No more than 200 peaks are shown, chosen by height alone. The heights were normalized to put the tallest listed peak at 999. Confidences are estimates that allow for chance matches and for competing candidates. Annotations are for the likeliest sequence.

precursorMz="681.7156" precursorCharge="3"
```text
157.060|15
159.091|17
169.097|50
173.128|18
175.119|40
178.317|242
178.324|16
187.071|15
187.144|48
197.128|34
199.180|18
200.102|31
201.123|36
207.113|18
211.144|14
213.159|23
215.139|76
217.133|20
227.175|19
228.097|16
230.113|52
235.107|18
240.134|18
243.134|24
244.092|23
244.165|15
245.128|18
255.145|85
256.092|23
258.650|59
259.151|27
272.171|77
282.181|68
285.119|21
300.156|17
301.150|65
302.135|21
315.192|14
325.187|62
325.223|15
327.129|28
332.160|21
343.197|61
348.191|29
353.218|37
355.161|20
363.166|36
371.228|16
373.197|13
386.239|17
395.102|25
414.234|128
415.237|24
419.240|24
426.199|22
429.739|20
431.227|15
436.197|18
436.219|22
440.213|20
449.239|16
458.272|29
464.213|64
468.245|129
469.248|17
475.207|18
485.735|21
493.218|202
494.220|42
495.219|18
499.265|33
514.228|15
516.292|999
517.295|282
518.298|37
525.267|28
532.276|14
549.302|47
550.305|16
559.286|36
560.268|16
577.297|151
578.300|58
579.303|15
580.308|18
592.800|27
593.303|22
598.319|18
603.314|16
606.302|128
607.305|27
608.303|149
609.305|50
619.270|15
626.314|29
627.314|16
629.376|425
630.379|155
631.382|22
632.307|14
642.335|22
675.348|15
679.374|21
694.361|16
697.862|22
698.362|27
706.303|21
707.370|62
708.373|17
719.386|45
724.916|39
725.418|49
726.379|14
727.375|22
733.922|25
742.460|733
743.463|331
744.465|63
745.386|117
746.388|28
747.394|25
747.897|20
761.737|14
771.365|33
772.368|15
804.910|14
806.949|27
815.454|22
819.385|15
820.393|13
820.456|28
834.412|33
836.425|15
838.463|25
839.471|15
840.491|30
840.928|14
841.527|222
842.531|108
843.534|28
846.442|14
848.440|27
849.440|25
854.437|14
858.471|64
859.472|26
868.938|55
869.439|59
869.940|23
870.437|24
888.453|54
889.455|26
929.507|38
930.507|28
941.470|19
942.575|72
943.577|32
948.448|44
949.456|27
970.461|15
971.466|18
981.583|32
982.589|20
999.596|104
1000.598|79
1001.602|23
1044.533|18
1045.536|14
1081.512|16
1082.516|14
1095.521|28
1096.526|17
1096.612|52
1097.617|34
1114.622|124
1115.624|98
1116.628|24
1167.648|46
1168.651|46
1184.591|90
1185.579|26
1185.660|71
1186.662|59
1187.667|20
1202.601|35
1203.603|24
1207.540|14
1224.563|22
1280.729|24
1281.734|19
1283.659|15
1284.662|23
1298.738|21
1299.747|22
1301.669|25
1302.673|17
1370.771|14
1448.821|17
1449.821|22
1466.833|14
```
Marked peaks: internal PA 169.097, internal TV-28 173.128, y1 175.119, internal AD 187.071, a2 187.144, b2-18 197.128, internal LL-28 199.180, internal QA 200.102, internal TV 201.123, internal AY-28 207.113, internal LP 211.144, internal VL 213.159, b2 215.139, internal PF-28 217.133, internal LL 227.175, internal TQ 230.113, internal AY 235.107, internal ADG 244.092, internal PF 245.128, y2-17 255.145, y4(2+) 258.650, y4(2+) iso1 259.151, y2 272.171, internal PAL 282.181, internal LAD 300.156, internal TQA 301.150, y5(2+) 315.192, b3-18 325.187, internal AYP 332.160, b3 343.197, internal PALA 353.218, internal QAY 363.166, internal GTVL 371.228, a4 386.239, b4 414.234, b4 iso1 415.237, y3 419.240, internal TQAY 464.213, internal PALAD 468.245, internal PALAD iso1 469.248, y4-17 499.265, y4 516.292, y4 iso1 517.295, y4 iso2 518.298, internal PALADG 525.267, y10-17(2+) 549.302, b5-18 559.286, b5-17 560.268, b5 577.297, b5 iso1 578.300, b5 iso2 579.303, y5 629.376, y5 iso1 630.379, y5 iso2 631.382, y14-18(2+) 724.916, y14-18(2+) iso1 725.418, b7-18 727.375, y14(2+) 733.922, y6 742.460, y6 iso1 743.463, y6 iso2 744.465, b7 745.386, b7 iso1 746.388, b7 iso2 747.394, y15(2+) 815.454, y7 841.527, y7 iso1 842.531, y7 iso2 843.534, b8 858.471, b8 iso1 859.472, b9 929.507, b9 iso1 930.507, y8 942.575, y8 iso1 943.577, y9-18 981.583, y9-18 iso1 982.589, y9 999.596, y9 iso1 1000.598, y9 iso2 1001.602, b10 1044.533, b10 iso1 1045.536, y10-18 1096.612, y10-18 iso1 1097.617, y10 1114.622, y10 iso1 1115.624, y10 iso2 1116.628, y11-18 1167.648, y11-18 iso1 1168.651, b12-18 1184.591, b12-17 1185.579, y11 1185.660, y11 iso1 1186.662, y11 iso2 1187.667, b12 1202.601, b12 iso1 1203.603, y12-18 1280.729, y12-18 iso1 1281.734, b13-18 1283.659, b13-18 iso1 1284.662, y12 1298.738, y12 iso1 1299.747, b13 1301.669, b13 iso1 1302.673, y14-18 1448.821, y14-18 iso1 1449.821, y14 1466.833
Best candidate: ITQAYPALADGTVLLPFPR
P(correct): 0.99
Runners-up: -
Mass error: +2.4 ppm
Intensity explained: 72%
Bond coverage: 16 of 18
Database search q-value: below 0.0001
Measured neutral mass: 2042.125 Da
Residues the ladder does not order: I1-T2, P6-A7

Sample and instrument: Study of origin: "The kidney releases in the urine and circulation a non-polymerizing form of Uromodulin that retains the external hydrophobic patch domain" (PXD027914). The protease used was trypsin. Tandem mass spectra were obtained by HCD.